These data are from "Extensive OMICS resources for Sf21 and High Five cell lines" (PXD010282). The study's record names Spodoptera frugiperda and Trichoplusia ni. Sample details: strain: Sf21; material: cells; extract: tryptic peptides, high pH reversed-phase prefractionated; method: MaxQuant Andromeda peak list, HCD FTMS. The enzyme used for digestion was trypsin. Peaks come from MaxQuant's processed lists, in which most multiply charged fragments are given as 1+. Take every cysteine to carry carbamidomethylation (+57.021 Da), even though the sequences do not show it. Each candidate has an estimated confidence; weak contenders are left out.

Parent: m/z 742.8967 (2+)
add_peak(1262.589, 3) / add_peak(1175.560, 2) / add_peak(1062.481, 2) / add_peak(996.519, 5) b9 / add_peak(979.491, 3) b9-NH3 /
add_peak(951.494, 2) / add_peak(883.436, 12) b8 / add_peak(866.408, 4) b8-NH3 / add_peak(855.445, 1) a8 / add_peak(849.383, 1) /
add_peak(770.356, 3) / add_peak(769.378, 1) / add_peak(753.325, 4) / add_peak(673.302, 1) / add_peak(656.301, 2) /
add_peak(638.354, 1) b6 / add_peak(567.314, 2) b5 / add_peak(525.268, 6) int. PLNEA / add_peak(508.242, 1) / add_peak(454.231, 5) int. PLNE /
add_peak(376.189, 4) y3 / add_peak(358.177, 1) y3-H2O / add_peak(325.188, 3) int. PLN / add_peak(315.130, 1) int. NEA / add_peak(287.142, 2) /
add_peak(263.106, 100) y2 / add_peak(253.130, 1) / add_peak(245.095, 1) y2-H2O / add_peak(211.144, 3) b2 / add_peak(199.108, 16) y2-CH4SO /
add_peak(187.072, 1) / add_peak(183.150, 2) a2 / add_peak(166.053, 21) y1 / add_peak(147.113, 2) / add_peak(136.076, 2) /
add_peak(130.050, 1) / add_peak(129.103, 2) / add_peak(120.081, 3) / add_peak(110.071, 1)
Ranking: {"IPLNEAMNLLLPM[Oxidation]": "high"}
Mods: oxidation on M13 | Chemical formula: C66H113N15O19S2 | Theoretical neutral mass: 1483.7779 Da | Precursor error: +0.7 ppm | Share of listed intensity explained: 83% | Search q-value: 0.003 | Observed mass: 1483.779 Da | Specificity: one end was not made by the enzyme